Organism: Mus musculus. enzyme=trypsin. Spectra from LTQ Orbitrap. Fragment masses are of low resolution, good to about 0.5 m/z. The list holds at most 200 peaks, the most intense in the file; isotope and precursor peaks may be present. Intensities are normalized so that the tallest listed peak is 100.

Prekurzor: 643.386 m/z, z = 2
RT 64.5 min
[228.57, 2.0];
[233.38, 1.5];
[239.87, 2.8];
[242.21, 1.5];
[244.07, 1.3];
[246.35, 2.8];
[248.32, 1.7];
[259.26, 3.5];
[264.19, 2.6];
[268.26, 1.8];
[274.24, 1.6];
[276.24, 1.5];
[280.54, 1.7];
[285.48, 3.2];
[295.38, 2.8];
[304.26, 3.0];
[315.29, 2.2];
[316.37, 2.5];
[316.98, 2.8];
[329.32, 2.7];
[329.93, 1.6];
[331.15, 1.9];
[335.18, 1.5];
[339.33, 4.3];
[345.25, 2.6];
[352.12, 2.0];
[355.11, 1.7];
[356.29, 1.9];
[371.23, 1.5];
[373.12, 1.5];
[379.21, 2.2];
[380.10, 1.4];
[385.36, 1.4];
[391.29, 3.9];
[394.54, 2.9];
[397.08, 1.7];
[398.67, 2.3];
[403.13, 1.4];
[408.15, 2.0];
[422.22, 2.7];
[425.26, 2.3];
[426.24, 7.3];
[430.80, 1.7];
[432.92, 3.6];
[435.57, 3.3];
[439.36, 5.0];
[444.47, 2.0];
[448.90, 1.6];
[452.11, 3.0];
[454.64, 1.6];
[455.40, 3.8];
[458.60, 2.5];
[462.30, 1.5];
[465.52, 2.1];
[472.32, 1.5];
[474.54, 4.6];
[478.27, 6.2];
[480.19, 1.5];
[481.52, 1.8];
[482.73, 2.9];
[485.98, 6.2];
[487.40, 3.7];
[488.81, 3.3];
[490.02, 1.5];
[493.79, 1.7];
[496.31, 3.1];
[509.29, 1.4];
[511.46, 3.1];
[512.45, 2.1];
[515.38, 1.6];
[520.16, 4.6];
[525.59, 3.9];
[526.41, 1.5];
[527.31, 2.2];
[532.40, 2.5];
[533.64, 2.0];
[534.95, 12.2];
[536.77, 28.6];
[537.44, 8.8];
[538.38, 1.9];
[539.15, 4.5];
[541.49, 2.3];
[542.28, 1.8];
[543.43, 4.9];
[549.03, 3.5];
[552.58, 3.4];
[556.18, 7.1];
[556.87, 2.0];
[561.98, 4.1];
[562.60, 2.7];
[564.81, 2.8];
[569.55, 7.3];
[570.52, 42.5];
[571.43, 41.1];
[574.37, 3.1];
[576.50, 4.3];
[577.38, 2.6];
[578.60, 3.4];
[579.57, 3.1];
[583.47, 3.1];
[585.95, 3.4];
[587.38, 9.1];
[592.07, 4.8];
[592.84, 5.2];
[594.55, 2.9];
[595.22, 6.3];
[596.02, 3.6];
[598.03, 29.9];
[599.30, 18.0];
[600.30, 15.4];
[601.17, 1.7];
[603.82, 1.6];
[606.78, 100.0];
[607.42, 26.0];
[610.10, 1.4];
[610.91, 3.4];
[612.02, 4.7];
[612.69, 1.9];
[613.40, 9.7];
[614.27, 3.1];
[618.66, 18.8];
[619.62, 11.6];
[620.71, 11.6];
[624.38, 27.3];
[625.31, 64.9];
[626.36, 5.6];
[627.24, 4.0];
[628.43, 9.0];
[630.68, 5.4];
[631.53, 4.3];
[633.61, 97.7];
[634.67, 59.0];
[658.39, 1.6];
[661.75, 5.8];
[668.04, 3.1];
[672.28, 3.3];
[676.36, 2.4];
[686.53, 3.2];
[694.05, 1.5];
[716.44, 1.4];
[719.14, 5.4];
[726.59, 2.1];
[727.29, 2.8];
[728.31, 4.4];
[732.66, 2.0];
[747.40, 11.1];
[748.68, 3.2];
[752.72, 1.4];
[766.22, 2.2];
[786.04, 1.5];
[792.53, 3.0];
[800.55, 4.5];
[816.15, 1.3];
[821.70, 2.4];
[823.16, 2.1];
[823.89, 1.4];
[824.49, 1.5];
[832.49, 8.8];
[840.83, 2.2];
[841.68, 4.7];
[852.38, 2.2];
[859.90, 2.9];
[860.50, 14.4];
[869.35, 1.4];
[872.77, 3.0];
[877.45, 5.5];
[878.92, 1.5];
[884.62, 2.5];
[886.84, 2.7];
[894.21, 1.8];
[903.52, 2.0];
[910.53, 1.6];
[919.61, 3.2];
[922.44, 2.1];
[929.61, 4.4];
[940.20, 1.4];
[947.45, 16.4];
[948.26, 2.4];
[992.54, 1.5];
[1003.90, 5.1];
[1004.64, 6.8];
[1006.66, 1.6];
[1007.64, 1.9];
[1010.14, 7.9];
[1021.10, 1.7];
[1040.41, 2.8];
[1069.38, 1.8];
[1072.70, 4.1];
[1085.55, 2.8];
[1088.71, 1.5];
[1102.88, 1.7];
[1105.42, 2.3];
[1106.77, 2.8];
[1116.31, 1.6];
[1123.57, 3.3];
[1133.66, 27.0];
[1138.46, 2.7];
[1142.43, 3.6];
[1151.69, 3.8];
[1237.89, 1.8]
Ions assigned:
426.24	y4
1123.57	y10
747.40	b6
860.50	b7
947.45	b8
1004.64	b9
1133.66	b10
345.25	a3
832.49	a7
948.26	b8 isotope
Leading candidate: R[Label:13C(6)]LPLNFLSGEK[Label:13C(6)] (0.99)
Monoisotopic mass: 1284.7593 Da | Explained intensity: 8% | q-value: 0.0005 | Protein's organism: Mus musculus